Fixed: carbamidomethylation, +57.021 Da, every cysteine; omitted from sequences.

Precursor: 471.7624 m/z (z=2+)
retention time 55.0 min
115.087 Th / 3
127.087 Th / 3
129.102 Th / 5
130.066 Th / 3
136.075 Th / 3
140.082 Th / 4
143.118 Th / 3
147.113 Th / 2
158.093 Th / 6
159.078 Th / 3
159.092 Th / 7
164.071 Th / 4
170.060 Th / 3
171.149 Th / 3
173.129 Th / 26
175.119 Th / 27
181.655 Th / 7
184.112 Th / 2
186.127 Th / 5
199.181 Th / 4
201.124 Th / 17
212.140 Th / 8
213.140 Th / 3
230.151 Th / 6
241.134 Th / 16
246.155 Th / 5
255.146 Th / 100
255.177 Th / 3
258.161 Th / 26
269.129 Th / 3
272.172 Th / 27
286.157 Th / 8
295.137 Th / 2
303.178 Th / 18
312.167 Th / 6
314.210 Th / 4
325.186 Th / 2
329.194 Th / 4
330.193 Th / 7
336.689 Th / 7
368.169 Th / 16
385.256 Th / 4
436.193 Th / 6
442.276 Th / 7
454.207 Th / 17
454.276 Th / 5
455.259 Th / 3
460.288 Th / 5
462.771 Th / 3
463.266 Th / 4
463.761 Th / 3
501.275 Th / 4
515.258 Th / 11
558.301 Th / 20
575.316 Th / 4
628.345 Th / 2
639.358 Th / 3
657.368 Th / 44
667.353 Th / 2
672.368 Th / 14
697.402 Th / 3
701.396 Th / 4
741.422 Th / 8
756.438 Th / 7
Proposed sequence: WVVGTAPGR (almost certain, 99%)
Calculated mass: 941.5083 Da
Mass error: +2.1 ppm
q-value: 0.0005
Species: Mycobacterium tuberculosis
Ions assigned: 657.37 y7; 175.12 y1; 258.16 a2; 558.30 y6; 286.16 b2; 159.09 imm(W); 756.44 y8; 312.17 y3-NH3; 158.09 y1-NH3; 501.28 y5; 329.19 y3; 639.36 y7-H2O

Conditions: Source species: Mycobacterium tuberculosis H37Rv. For digestion, trypsin was used. These spectra were measured on Orbitrap Eclipse.